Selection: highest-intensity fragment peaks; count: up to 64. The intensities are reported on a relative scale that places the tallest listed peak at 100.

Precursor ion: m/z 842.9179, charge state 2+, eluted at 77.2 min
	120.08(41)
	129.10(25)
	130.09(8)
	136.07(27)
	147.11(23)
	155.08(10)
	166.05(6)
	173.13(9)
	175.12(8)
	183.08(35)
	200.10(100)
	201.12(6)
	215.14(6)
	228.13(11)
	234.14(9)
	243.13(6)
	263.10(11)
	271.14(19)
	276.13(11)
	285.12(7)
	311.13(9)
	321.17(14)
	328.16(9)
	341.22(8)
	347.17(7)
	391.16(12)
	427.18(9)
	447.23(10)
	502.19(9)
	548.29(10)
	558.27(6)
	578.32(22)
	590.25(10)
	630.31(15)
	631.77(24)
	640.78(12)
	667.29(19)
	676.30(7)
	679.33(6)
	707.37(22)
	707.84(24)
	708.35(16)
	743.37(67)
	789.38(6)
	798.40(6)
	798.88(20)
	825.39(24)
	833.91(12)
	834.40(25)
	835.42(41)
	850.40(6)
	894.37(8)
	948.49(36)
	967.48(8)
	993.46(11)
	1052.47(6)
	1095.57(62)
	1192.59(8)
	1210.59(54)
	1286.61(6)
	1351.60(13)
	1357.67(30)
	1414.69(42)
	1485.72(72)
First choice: AQAGFDFLQERTSSK
Reliability: very high, 99%
Close rivals: -
Chemical formula: C73H113N21O25; Theoretical neutral mass: 1683.8216 Da; Precursor error: -0.2 ppm; Explained intensity: 71%; Cleavages seen: 11 of 14; Residues whose order the peaks leave open: A1-Q2, F7-L8, R11-T12
Annotation:
* 120.08 = imm F
* 129.10 = y1-H2O
* 130.09 = y1-NH3
* 147.11 = y1
* 183.08 = b2-NH3
* 200.10 = b2
* 234.14 = y2
* 263.10 = internal FD
* 271.14 = b3
* 276.13 = internal AGF
* 311.13 = b4-NH3
* 321.17 = y3
* 328.16 = b4
* 391.16 = internal AGFD
* 548.29 = y9 2+
* 578.32 = y5
* 590.25 = b6
* 679.33 = y11 2+
* 707.37 = y6
* 707.84 = y12 2+
* 743.37 = y13 2+
* 798.40 = y14-H2O 2+
* 798.88 = y14-NH3 2+
* 833.91 = precursor-H2O 2+
* 834.40 = precursor-NH3 2+
* 835.42 = y7
* 850.40 = b8
* 1095.57 = y9
* 1192.59 = y10-H2O
* 1210.59 = y10
* 1357.67 = y11
* 1414.69 = y12
* 1485.72 = y13

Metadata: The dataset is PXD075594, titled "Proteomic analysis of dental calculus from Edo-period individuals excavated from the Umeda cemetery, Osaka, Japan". Recorded for this sample: organism: Homo sapiens; material: dental calculus (archaeological). Proteins were proteolysed with trypsin. For these measurements the instrument was Q Exactive Plus and fragmentation was done by HCD.